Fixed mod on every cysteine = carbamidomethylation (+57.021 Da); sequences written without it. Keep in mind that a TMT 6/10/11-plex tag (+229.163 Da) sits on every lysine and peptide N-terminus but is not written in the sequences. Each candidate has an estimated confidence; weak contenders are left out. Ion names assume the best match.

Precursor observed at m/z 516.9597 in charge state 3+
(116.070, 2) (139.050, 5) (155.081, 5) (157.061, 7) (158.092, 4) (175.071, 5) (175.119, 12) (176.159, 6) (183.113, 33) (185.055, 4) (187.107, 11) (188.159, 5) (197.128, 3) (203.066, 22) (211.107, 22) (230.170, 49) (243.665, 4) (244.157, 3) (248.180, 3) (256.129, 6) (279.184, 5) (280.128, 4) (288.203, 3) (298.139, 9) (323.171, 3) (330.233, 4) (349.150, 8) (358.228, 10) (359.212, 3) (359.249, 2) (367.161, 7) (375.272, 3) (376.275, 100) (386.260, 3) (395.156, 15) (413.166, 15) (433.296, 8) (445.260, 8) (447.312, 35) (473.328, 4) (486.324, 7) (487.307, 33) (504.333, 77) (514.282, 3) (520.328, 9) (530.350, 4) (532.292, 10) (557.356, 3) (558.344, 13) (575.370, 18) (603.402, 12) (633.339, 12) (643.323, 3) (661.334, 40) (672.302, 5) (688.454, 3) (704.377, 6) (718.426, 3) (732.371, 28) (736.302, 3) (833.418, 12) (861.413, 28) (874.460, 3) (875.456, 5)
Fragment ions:
- 376.28: y1 +K
- 447.31: y2 +A
- 575.37: y3 +Q
- 688.45: y4 +I
- 358.23: b1 +Q
- 445.26: b2 +S
- 532.29: b3 +S
- 661.33: b4 +E
- 732.37: b5 +A
- 861.41: b6 +E
- 359.25: y1-NH3
- 557.36: y3-H2O
- 558.34: y3-NH3
- 514.28: b3-H2O
- 643.32: b4-H2O
- 330.23: a1
- 633.34: a4
- 704.38: a5
- 833.42: a6
- 230.17: tag ion
Peptide: QSSEAEIQAK
Confidence in the match: very high
Modifications: only the fixed ones | Elemental formula: C60[13C]8H115N15[15N]2O23 | Error: +0.8 ppm | Matched intensity: 48% | Bond coverage: 9 of 9 | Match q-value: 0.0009 | Order taken from the database: none

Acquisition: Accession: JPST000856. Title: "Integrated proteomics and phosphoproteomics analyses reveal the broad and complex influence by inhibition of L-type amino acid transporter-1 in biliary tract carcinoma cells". Sample organism: Homo sapiens. Experimental condition: strain: KKU-213; material: biliary tract cancer cells; extract: whole proteome. Proteins were proteolysed with trypsin. Run on Q Exactive.